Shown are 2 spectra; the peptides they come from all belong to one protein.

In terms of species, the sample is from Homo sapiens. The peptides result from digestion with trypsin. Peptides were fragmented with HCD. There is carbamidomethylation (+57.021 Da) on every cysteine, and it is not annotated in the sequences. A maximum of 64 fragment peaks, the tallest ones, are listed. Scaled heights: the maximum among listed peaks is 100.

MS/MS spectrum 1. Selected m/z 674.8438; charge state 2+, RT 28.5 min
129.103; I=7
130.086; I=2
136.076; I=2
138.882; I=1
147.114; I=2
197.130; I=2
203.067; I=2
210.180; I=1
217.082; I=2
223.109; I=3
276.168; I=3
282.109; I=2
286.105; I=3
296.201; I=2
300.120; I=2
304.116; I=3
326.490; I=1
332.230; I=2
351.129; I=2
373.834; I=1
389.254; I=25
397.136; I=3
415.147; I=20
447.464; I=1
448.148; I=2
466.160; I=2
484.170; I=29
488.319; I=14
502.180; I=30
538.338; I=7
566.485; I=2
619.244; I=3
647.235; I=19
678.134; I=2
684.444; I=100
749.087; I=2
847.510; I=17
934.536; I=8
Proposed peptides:
#1 (pyro)-QSTDSYPVVGGKK	firm
Interpreted peaks: y(7)+ (684.444); b(5)+ (502.180); b(5)-H2O+ (484.170); y(4)+ (389.254); b(4)+ (415.147); b(6)-H2O+ (647.235); y(8)+ (847.510); y(5)+ (488.319); y(9)+ (934.536); internal PVVGGK (538.338); y(1)-H2O+ (129.103); internal STD-H2O (286.105); internal STD (304.116); b(4)-H2O+ (397.136); b(3)-H2O+ (282.109); b(3)+ (300.120); internal DS (203.067); y(1)+ (147.114); imm(Y) (136.076); internal PV (197.130); y(3)+ (332.230); y(1)-NH3+ (130.086); internal TD (217.082)

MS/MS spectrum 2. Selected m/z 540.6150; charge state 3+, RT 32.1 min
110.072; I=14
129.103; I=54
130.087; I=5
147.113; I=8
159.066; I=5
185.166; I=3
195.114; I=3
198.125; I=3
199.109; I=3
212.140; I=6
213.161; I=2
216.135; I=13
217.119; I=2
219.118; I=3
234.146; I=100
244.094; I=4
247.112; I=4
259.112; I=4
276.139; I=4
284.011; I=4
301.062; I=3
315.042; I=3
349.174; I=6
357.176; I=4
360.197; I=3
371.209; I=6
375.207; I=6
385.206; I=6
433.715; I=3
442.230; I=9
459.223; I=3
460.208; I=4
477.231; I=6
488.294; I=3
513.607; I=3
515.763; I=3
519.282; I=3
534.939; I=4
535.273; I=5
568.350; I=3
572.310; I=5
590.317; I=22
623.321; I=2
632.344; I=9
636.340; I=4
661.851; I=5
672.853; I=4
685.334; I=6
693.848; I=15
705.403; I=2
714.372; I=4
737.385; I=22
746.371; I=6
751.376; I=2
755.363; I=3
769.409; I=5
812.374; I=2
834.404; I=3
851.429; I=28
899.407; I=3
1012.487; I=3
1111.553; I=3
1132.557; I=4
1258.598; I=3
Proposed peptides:
#1 KM(ox)VLSGHNFLQDSK	firm
Interpreted peaks: y(2)+ (234.146); y(1)-H2O+ (129.103); y(7)+ (851.429); y(5)+ (590.317); y(6)+ (737.385); b(12)++ (693.848); imm(H) (110.072); y(2)-H2O+ (216.135); b(6)+ (632.344); b(8)++ (442.230); y(1)+ (147.113); y(13)++ (746.371); y(3)+ (349.174); b(7)++ (385.206); y(4)+ (477.231); b(12)-NH3++ (685.334); b(2)-CH4SO+ (212.140); b(3)+ (375.207); y(1)-NH3+ (130.087); b(10)++ (572.310); b(7)+ (769.409); precursor-NH3+++ isotope (535.273); internal LQD (357.176); precursor-NH3+++ (534.939); b(2)-NH3+ (259.112); internal QD (244.094); b(2)+ (276.139); internal M(ox)V (247.112); y(12)++ (672.853); b(11)++ (636.340); y(13)-CH4SO++ (714.372); y(10)+ (1132.557); y(4)-NH3+ (460.208); b(6)-CH4SO+ (568.350); y(6)-H2O++ (360.197); y(4)-H2O+ (459.223); internal M(ox)V-CO (219.118); b(9)++ (515.763); internal VL-CO (185.166); y(7)-NH3+ (834.404); precursor-CH4SO+++ (519.282); b(8)-NH3++ (433.715); b(4)+ (488.294); y(2)-NH3+ (217.119); b(7)-CH4SO+ (705.403); y(11)++ (623.321); internal VL (213.161)

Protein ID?
Nuclear factor of activated T-cells, cytoplasmic 1 (NFATC1, O95644).

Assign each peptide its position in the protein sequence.
QSTDSYPVVGGKK (601-613), KMVLSGHNFLQDSK (613-626).

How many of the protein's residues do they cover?
They cover 26 of 943 residues (3%).